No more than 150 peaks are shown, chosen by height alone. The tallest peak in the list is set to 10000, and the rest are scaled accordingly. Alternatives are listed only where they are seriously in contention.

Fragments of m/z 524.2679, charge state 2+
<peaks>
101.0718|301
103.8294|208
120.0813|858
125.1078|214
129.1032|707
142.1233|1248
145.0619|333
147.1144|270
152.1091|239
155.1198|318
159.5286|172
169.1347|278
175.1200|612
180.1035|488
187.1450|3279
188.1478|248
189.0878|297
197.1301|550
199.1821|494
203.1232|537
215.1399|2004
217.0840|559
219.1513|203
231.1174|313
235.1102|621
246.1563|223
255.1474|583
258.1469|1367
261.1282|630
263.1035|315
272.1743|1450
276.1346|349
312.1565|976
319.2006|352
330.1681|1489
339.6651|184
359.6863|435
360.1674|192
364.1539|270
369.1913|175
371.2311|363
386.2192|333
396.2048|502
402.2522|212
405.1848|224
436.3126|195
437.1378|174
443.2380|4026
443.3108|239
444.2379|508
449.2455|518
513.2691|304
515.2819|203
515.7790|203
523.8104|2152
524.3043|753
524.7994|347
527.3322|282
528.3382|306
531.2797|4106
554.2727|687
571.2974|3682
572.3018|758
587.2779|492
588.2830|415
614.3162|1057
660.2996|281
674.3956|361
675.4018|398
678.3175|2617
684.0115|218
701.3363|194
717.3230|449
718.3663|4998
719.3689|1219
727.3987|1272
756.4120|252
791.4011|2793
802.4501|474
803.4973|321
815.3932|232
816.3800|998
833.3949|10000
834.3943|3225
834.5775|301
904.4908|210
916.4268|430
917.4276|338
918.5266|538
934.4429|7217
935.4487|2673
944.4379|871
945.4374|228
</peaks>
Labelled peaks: {"101.0718": "immonium Q", "120.0813": "immonium F", "175.1200": "y1", "187.1450": "a2", "188.1478": "a2 isotope", "189.0878": "internal-TD-CO", "197.1301": "b2-H2O", "215.1399": "b2", "217.0840": "internal-TD", "235.1102": "internal-DF-CO", "255.1474": "y2-NH3", "263.1035": "internal-DF", "272.1743": "y2", "276.1346": "internal-FQ", "312.1565": "b3-H2O", "330.1681": "b3", "359.6863": "y6^2", "364.1539": "internal-TDF", "369.1913": "y3-NH3", "386.2192": "y3", "443.2380": "y4", "444.2379": "y4 isotope", "554.2727": "y5-NH3", "571.2974": "y5", "572.3018": "y5 isotope", "701.3363": "y6-NH3", "718.3663": "y6", "719.3689": "y6 isotope", "833.3949": "y7", "834.3943": "y7 isotope", "916.4268": "y8-H2O", "917.4276": "y8-H2O isotope", "934.4429": "y8", "935.4487": "y8 isotope"}
Interpretation: ITDFQGNPR, probability 99%
Formula: C45H70N14O15; Calculated mass: 1046.5145 Da; Bonds covered: 8 of 8; Source protein: Glutamine--fructose-6-phosphate aminotransferase [isomerizing] (glmS, A0A8S0VW29); Organism: Acididesulfobacillus acetoxydans; Measured neutral mass: 1046.521 Da
Further peaks fit a co-eluting peptide: SGIIM[+15.9949]PDTAK (2+), giving b2 145.0619, y1 147.1144, b3 258.1469, y3 319.2006, b4 371.2311, y5 531.2797, y6 678.3175, y7 791.4011, y8 904.4908

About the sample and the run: The sample under study is from Acididesulfobacillus acetoxydans. The sample: strain: DSM 29876; material: cells; medium: anoxic basal medium with glycerol and yeast extract; time: mid-exponential phase; treatment: nitrate as electron acceptor (20 mM nitrate). The protein sample was treated with trypsin for digestion. Instrument and fragmentation method: Orbitrap Exploris 480, HCD.